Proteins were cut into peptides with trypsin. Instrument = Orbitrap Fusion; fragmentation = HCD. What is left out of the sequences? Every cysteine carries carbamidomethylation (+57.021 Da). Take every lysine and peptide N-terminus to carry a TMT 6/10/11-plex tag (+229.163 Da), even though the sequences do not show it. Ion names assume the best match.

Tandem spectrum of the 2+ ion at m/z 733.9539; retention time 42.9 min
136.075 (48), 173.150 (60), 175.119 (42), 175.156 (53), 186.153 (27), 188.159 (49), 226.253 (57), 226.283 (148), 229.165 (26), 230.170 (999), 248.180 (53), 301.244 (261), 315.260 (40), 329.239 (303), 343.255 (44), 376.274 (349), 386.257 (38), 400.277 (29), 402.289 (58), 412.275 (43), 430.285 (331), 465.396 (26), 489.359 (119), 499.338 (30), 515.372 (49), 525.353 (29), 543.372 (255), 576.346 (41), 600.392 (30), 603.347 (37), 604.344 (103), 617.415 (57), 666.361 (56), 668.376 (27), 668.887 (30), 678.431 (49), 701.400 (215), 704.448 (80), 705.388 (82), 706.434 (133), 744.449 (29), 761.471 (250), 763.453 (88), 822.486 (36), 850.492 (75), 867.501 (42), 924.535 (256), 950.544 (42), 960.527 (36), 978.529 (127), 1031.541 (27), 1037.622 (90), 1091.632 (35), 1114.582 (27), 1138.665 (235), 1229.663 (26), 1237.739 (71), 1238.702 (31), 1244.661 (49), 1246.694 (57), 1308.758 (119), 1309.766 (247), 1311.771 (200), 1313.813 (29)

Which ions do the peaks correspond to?
376.274 → y1
489.359 → y2
617.415 → y3
704.448 → y4
761.471 → y5
924.535 → y6
1037.622 → y7
1138.665 → y8
329.239 → b1
430.285 → b2
543.372 → b3
706.434 → b4
763.453 → b5
850.492 → b6
1091.632 → b8
600.392 → y3-NH3
744.449 → y5-NH3
412.275 → b2-H2O
525.353 → b3-H2O
960.527 → b7-H2O
301.244 → a1
402.289 → a2
515.372 → a3
822.486 → a6
136.075 → imm(Y)
230.170 → whole tag

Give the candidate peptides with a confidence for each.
{"VTLYGSQIK": 0.99}

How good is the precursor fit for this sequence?
From the calculated m/z, 733.9528, an error of +1.5 ppm follows.

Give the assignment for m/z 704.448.
The ion at m/z 704.448 is y4, corresponding to the last 4 residues (SQIK), charge 1+.